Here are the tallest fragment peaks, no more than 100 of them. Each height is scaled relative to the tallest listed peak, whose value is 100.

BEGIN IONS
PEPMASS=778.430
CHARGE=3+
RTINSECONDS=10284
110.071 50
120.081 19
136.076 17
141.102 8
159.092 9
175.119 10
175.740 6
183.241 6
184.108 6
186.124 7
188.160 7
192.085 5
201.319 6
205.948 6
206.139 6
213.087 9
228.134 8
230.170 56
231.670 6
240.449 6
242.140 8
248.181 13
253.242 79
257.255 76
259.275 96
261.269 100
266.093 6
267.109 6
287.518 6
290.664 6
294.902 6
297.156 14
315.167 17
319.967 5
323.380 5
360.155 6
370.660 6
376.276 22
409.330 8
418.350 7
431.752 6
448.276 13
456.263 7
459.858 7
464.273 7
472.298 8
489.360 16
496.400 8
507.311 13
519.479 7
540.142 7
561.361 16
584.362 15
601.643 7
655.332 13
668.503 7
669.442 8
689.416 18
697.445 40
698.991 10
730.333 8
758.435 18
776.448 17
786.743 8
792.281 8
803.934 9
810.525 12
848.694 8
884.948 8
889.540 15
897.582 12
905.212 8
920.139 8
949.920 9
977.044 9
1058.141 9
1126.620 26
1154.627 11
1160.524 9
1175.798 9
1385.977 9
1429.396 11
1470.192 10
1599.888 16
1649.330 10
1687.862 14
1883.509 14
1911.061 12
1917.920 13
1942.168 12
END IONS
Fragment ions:
| m/z | ion |
|---|---|
| 376.276 | y1 |
| 489.360 | y2 |
| 448.276 | b2 |
| 561.361 | b3 |
| 689.416 | b4 |
| 776.448 | b5 |
| 889.540 | b6 |
| 758.435 | b5-H2O |
| 120.081 | F immonium |
| 230.170 | cleaved tag |
Call: (tmt)-AFLQSLPDNISDQDAIK(tmt)
Confidence: 0.90
Elemental formula: C98[13C]8H171N23[15N]2O33 | Monoisotopic mass: 2332.2680 Da | Matched intensity: 16% | Cleavages seen: 7 of 16 | Source protein: Serrate RNA effector molecule homolog (MGAL_10B021945, A0A8B6DIC8) | Organism: Mytilus galloprovincialis | Neutral mass: 2332.268 Da

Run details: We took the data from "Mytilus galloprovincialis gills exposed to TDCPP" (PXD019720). Sample organism: Mytilus galloprovincialis. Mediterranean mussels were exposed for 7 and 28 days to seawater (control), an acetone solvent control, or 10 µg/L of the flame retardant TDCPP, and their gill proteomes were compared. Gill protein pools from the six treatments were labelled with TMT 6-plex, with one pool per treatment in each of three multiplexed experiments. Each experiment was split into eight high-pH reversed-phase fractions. Recorded for this sample: run type: fraction series; material: gills; mixed conditions: control, solvent control (acetone) and TDCPP 10 µg/L at 7 and 28 days; extract: high pH reversed-phase peptide fraction; fraction: fraction 5. The digesting enzyme was trypsin. Source instrument: LTQ Orbitrap Elite.